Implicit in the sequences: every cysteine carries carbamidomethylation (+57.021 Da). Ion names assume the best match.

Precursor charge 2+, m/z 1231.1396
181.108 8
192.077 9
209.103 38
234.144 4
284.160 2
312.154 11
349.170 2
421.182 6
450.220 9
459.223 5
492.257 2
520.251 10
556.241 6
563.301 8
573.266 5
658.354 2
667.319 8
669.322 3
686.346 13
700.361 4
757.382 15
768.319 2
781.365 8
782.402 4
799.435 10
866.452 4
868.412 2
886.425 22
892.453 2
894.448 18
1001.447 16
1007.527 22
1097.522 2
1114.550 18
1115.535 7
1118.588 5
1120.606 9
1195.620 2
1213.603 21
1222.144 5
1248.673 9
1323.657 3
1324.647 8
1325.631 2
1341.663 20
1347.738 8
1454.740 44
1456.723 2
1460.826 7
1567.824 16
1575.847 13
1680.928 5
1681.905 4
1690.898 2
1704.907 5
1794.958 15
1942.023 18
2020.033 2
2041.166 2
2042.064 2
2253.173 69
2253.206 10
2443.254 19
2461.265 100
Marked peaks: y2 +SK at 234.14 | y3 +D at 349.17 | y4 +T at 450.22 | y5 +L at 563.30 | y6 +H at 700.36 | y7 +G at 757.38 | y8 +E at 886.43 | y9 +D at 1001.45 | y11 +VL at 1213.60 | y12 +Q at 1341.66 | y13 +L at 1454.74 | y14 +L at 1567.82 | y15 +L at 1680.93 | y16 +N at 1794.96 | y17 +F at 1942.02 | y20 +PDV at 2253.17 | y21^2+ +H at 1195.62 | b2 +AH at 209.10 | b4 +PD at 421.18 | b5 +V at 520.25 | b6 +F at 667.32 | b7 +N at 781.37 | b8 +L at 894.45 | b9 +L at 1007.53 | b10 +L at 1120.61 | b11 +Q at 1248.67 | b12 +V at 1347.74 | b13 +L at 1460.83 | b14 +D at 1575.85 | b15 +E at 1704.91 | y8-H2O at 868.41 | y10-NH3 at 1097.52 | y12-H2O at 1323.66 | y12-NH3 at 1324.65 | y20-NH3^2+ at 1118.59 | a2 at 181.11 | a5 at 492.26 | a8 at 866.45 | parent-H2O^2+ at 1222.14 | parent at 2461.27 | internal PDV at 312.15 | internal PDVF at 459.22 | internal PDVFN at 573.27 | internal PDVFNL at 686.35
Top candidate: AHPDVFNLLLQVLDEGHLTDSK
ID confidence: high, 99%
Lower-ranked matches: -
PTMs: none; Chemical formula: C110H173N29O35; Mass error: -0.1 ppm; Cleavages seen: 19 of 21; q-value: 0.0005; Residues whose order the peaks leave open: P3-D4, S21-K22

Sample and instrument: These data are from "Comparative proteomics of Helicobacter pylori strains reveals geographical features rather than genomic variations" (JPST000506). Conditions of this sample: organism: Helicobacter pylori. The digest was prepared with trypsin.